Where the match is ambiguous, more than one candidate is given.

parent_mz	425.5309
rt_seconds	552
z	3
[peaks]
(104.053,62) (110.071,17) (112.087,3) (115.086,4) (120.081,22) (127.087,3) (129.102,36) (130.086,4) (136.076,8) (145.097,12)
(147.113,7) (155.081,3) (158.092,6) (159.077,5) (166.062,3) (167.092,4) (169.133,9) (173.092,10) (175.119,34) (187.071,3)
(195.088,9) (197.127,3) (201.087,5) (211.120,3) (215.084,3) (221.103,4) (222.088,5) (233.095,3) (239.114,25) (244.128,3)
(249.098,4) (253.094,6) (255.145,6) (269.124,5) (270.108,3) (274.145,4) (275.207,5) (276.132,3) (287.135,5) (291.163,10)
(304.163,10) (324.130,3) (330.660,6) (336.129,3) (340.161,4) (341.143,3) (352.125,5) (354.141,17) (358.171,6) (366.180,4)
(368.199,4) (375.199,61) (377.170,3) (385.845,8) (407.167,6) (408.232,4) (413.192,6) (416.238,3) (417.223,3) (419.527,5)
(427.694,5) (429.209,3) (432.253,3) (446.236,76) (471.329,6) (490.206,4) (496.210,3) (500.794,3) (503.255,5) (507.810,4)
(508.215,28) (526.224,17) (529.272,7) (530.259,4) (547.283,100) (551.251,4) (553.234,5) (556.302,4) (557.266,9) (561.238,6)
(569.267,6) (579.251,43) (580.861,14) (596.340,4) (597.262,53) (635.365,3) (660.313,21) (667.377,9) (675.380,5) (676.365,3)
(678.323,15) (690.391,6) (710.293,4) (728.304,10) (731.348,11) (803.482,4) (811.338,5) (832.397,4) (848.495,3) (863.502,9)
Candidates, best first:
#1 THDATAMTAAER (almost certain)
Modifications: none; Chemical formula: C50H83N17O20S; Mass error: -1.0 ppm; Share of listed intensity explained: 70%; Cleavages seen: 9 of 11; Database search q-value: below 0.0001; Species: Akkermansia muciniphila; Observed mass: 1273.571 Da
Identified fragments:
547.283 → y_5
446.236 → y_4
104.053 → immonium M
375.199 → y_3
597.262 → b_6
579.251 → b_6-H2O
175.119 → y_1
508.215 → b_5-H2O
239.114 → b_2
660.313 → y_6-H2O
354.141 → b_3
526.224 → b_5
110.071 → immonium H
678.323 → y_6
145.097 → AT-CO internal
731.348 → y_7-H2O
728.304 → b_7
304.163 → y_2
173.092 → AT internal
529.272 → y_5-H2O
158.092 → y_1-NH3
407.167 → b_4-H2O
358.171 → y_3-NH3
253.094 → HD internal
330.660 → y_6-H2O 2+
569.267 → a_6
201.087 → AE internal
811.338 → b_8-H2O
287.135 → y_2-NH3
419.527 → precursor-H2O 3+
159.077 → DA-CO internal
274.145 → y_5 2+
710.293 → b_7-H2O
832.397 → y_8-H2O
530.259 → y_5-NH3
366.180 → y_7-H2O 2+
221.103 → b_2-H2O
112.087 → immonium R-NH3
244.128 → ATA internal
211.120 → a_2
324.130 → HDA internal
187.071 → DA internal
233.095 → MT internal
336.129 → b_3-H2O
155.081 → AT-H2O internal
215.084 → MT-H2O internal
429.209 → y_4-NH3
Another precursor seems to contribute: FQHPVAGTYKK (3+), giving y_1 147.113, y_2 275.207, b_2 276.132, b_3 413.192, y_5 596.340, y_6 667.377, y_8 863.502

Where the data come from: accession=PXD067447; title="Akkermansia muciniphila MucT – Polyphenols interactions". Organism: Akkermansia muciniphila ATCC BAA-835. Sample conditions: strain: MucT (ATCC BAA-835); material: cells; medium: basal medium; treatment: vehicle control; time: 21 h. The peptides result from digestion with trypsin. Instrument used: Orbitrap Exploris 480. Fragmentation used: HCD.